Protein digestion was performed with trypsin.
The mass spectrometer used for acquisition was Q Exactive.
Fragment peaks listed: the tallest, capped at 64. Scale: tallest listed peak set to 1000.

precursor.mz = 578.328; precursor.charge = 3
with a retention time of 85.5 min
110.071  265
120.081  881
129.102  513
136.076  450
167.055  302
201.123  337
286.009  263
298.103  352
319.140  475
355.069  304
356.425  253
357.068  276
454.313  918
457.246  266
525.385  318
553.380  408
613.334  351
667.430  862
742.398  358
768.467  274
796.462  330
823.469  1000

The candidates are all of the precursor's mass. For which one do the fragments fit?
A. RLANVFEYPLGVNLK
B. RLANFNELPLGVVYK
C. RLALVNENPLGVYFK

RLALVNENPLGVYFK, option C. Count of matched b and y ions: 0 for A, 1 for B and 7 for C.

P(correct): 99%
Annotated peaks:
457.246: y3
613.334: y5
823.469: y7
454.313: b4
553.380: b5
667.430: b6
796.462: b7
129.102: y1-H2O
525.385: a5
768.467: a7
120.081: Imm-F
136.076: Imm-Y